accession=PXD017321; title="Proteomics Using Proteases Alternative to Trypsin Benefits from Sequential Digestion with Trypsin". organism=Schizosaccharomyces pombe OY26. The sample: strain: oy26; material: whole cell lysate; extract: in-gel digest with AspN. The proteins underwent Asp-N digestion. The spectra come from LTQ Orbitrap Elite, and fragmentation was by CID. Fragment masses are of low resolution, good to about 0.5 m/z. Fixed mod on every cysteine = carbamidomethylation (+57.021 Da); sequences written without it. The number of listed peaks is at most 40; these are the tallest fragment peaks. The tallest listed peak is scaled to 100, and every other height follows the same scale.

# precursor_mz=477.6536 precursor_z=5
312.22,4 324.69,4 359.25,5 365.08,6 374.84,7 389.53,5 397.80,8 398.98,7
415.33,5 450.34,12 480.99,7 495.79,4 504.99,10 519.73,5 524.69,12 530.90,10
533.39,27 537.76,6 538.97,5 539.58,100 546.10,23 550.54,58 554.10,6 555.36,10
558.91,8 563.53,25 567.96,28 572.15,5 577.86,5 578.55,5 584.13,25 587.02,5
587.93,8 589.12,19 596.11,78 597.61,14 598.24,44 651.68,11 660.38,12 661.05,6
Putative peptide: DATGPKHINMEISRAQFEKLV
Probability correct: 90%
Elemental formula: C104H170N30O32S | Theoretical neutral mass: 2383.2318 Da | Mass error: -0.1 ppm | Bond coverage: 5 of 20 | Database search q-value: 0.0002 | From protein: Iron-sulfur cluster biogenesis chaperone, mitochondrial (ssc1, P22774) | Location: 332-352 | Species: Schizosaccharomyces pombe | Observed mass: 2383.232 Da
Interpreted peaks: 539.58: y9^2; 596.11: y10^2; 598.24: b11^2; 533.39: b10^2; 584.13: b16^3; 660.38: y11^2; 397.80: y10^3; 359.25: y3